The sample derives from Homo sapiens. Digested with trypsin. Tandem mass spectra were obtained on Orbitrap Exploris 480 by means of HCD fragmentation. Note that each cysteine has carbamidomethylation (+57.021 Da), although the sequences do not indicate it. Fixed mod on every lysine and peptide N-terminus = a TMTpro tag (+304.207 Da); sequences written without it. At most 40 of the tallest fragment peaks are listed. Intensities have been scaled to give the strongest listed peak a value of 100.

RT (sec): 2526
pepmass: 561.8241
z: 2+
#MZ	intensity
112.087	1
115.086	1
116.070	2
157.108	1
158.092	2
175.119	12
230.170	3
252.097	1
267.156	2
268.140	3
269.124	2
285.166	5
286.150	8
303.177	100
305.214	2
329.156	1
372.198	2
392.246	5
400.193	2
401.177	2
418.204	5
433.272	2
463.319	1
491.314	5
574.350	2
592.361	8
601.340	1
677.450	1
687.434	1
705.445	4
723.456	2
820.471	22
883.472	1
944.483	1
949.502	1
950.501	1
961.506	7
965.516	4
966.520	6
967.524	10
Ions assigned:
175.119 y1 +R
303.177 y2 +Q
418.204 y3 +N(deam)
392.246 b1 +S
491.314 b2 +V
592.361 b3 +T
705.445 b4 +L
820.471 b5 +N(deam)
157.108 y1-H2O
158.092 y1-NH3
285.166 y2-H2O
286.150 y2-NH3
400.193 y3-H2O
401.177 y3-NH3
574.350 b3-H2O
687.434 b4-H2O
463.319 a2
677.450 a4
112.087 R-NH3 immonium
305.214 intact tag
Sequences that fit:
- SVTLN(deam)QR	almost certain
Molecular formula: C41[13C]7H84N12[15N]2O16
Error: -2.6 ppm
Intensity explained: 78%
Cleavages seen: 6 of 6